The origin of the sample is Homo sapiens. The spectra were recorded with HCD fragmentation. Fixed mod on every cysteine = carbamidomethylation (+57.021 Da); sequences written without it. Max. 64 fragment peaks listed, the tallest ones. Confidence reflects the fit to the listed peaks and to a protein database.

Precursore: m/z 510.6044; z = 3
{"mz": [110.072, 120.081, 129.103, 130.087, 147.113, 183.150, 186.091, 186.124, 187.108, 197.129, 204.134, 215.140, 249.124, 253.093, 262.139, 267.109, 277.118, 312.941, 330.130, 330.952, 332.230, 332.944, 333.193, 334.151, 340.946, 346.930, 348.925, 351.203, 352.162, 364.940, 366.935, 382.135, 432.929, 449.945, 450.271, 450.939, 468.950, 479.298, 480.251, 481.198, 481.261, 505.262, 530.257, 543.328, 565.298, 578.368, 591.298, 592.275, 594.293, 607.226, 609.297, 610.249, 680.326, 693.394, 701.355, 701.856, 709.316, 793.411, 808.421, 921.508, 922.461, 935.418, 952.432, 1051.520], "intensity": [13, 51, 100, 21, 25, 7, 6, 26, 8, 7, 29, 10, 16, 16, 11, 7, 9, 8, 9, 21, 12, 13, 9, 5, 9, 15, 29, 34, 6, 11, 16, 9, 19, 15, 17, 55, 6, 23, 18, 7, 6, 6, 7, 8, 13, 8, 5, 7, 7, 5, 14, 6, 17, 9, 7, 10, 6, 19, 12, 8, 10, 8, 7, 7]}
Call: KKVDHELDDVFGK
Reliability: 99%
Lower-ranked matches: none
Modifications: none
Elemental formula: C68H108N18O22
Precursor mass error: +1.8 ppm
Backbone bonds with an ion: 11 of 12
Protein: Cytochrome P450 4V2 (CYP4V2, Q6ZWL3)
Species: Homo sapiens
Precursor neutral mass: 1528.791 Da
Residues the ladder does not order: V3-D4
Marked peaks:
mz,ion
147.113,y1
204.134,y2
351.203,y3
450.271,y4
565.298,y5
680.326,y6
793.411,y7
922.461,y8
530.257,y9 2+
701.355,y12 2+
129.103,b2 2+
130.087,y1-NH3
186.124,y2-H2O
187.108,y2-NH3
333.193,y3-H2O
330.130,internal DDV
352.162,internal VDH
382.135,internal DHE
110.072,Imm-H
120.081,Imm-F
701.856,y12 2+ 13C